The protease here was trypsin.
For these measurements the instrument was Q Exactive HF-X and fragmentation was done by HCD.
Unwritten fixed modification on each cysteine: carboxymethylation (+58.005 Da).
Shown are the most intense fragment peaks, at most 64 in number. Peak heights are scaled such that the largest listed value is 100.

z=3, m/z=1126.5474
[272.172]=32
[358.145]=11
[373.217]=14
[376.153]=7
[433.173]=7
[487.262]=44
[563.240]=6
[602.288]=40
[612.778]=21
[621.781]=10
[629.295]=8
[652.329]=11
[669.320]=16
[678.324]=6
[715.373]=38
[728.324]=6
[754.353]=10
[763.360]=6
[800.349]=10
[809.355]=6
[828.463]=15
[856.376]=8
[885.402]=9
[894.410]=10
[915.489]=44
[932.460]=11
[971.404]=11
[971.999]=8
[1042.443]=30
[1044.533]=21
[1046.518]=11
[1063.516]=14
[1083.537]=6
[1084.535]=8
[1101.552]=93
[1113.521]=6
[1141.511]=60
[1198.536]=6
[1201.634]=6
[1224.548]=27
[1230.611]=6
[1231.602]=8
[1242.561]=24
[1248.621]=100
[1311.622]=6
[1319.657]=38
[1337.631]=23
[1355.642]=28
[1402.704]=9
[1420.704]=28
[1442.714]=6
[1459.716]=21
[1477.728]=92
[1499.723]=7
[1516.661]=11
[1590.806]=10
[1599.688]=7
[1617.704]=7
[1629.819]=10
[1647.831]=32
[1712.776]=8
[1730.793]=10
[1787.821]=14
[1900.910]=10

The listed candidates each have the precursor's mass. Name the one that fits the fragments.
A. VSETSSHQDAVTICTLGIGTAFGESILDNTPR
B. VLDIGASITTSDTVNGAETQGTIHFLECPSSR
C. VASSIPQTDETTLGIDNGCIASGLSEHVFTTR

A, VSETSSHQDAVTICTLGIGTAFGESILDNTPR.

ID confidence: 99%
Fragment annotation: y(11) = 1248.621 | y(10) = 1101.552 | y(14) = 1477.728 | b(11) = 1141.511 | y(8) = 915.489 | y(4) = 487.262 | y(5) = 602.288 | y(12) = 1319.657 | y(6) = 715.373 | y(2) = 272.172 | y(16) = 1647.831 | b(10) = 1042.443 | y(13) = 1420.704 | b(13) = 1355.642 | b(12)-H2O = 1224.548 | b(12) = 1242.561 | b(13)-H2O = 1337.631 | y(9) = 1044.533 | b(12)-H2O++ = 612.778 | y(14)-H2O = 1459.716 | b(13)-H2O++ = 669.320 | y(7) = 828.463 | b(17) = 1787.821 | y(3) = 373.217 | b(9) = 971.404 | b(14) = 1516.661 | internal TIC-H2O = 358.145 | y(16)-H2O = 1629.819 | b(16) = 1730.793 | b(12)++ = 621.781 | y(15) = 1590.806 | b(18) = 1900.910 | b(17)++ = 894.410 | b(15)-H2O++ = 800.349 | y(13)-H2O = 1402.704 | b(17)-H2O++ = 885.402 | y(10)-NH3 = 1084.535 | b(8) = 856.376 | b(16)-H2O = 1712.776 | y(11)-NH3 = 1231.602 | internal TIC = 376.153 | b(15) = 1617.704 | internal CTLG = 433.173 | b(15)-H2O = 1599.688 | b(7) = 728.324 | y(10)-H2O = 1083.537 | y(11)-H2O = 1230.611 | a(11) = 1113.521 | b(13)++ = 678.324 | b(15)++ = 809.355